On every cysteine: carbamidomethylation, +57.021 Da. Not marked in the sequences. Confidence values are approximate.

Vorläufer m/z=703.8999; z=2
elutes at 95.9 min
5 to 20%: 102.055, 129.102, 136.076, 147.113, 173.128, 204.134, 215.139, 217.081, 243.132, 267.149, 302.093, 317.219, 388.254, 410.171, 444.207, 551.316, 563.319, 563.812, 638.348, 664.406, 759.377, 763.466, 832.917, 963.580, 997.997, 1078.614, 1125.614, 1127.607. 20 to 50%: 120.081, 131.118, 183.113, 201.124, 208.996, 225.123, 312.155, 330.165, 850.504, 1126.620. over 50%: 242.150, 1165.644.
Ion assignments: 147.113 y1, 204.134 y2, 317.219 y3, 388.254 y4, 551.316 y5, 664.406 y6, 763.466 y7, 850.504 y8, 963.580 y9, 1078.614 y10, 1165.644 y11, 242.150 b2, 444.207 b4, 129.102 y1-H2O, 638.348 y12-H2O²⁺, 225.123 b2-NH3, 312.155 b3-NH3, 173.128 internal IS-CO, 183.113 internal IS-H2O, 201.124 internal IS, 136.076 Y immonium
Leading candidate: IQSDISVLYALGK
Estimated confidence: 99%
Next best: none found
Modified residues: none | Molecular formula: C64H107N15O20 | Intensity explained: 64% | Bonds covered: 11 of 12 | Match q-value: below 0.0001 | Precursor neutral mass: 1405.785 Da

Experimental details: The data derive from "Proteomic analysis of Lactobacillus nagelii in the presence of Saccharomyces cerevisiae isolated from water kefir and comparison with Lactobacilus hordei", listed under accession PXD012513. Sample details: organism: Liquorilactobacillus hordei; strain: TMW 1.1822; material: whole culture cells; treatment: none (single culture); time: 10 hour; medium: water kefir medium. Digestion enzyme: trypsin. Setup: Q Exactive HF, HCD.